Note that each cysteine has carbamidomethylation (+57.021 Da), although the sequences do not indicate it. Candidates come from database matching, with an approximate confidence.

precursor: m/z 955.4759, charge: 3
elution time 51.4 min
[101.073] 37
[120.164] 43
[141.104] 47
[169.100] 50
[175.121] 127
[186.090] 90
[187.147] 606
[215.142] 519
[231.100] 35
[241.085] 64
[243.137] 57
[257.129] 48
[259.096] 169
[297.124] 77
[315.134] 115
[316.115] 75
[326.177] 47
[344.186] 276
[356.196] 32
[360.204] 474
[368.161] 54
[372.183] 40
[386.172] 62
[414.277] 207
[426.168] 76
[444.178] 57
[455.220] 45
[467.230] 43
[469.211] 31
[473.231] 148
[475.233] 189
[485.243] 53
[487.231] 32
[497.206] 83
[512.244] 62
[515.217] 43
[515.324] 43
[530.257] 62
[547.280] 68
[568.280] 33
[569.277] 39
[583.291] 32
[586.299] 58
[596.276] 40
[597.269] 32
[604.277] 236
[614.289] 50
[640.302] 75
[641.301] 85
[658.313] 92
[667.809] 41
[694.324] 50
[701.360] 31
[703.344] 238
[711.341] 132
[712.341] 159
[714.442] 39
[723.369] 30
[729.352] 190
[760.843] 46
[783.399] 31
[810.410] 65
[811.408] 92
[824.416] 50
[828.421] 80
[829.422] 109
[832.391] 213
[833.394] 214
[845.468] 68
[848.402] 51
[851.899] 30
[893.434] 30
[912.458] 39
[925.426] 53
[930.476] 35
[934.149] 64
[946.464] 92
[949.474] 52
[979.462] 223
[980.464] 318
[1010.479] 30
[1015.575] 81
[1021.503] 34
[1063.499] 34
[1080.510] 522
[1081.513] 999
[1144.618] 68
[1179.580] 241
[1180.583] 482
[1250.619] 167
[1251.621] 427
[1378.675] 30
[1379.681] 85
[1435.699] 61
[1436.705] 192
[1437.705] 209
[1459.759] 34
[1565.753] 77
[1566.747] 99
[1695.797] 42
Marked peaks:
* 414.277 = y4
* 515.324 = y5 +T
* 845.468 = y8 +MAQ
* 1015.575 = y10 +GL
* 1144.618 = y11 +E
* 1459.759 = y14 +DSL
* 169.100 = b2 +AP
* 723.369 = b8
* 824.416 = b9 +T
* 667.809 = b13^2
* 760.843 = b15^2 +AD
* 925.426 = b18^2 +SLE
* 1010.479 = b20^2 +GL
* 1180.583 = y22-H2O^2
* 694.324 = b14-H2O^2
* 851.899 = b17-H2O^2
* 141.104 = a2
* 949.474 = precursor-H2O^3
* 101.073 = Q immonium
Proposed peptides:
  APFGGGVHTPEM[+15.9949]HADSLEGLMAQTPGLK	high, 90%
Modifications: oxidation on M12
Elemental formula: C124H194N34O40S2
Theoretical neutral mass: 2863.3633 Da
Precursor error: +14.9 ppm
Intensity explained: 13%
Backbone bonds with an ion: 11 of 27
Protein match: Alpha-ketoacid dehydrogenase subunit beta (pdhB, A0A1D2LSI4)
Location: 117-144
Neutral mass: 2863.406 Da
Looks chimeric with: TLEEGQAVTFEVEDGQR, 2+, precursor 954.47. Ions: y1 175.121, b2 215.142, b3 344.186, y3 360.204, b4 473.231, y4 475.233, y5 604.277, b6 658.313, y6 703.344, b7 729.352, b8 828.421, y7 832.391, y8 979.462, y9 1080.510, y10 1179.580, y11 1250.619, y12 1378.675, y13 1435.699

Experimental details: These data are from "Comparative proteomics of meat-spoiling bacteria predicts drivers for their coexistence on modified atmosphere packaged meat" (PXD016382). Conditions of this sample: material: bacterial cells; medium: meat simulation medium; time: exponential growth phase. Proteins were digested with trypsin. MS/MS on Q Exactive HF-X, fragmentation by HCD.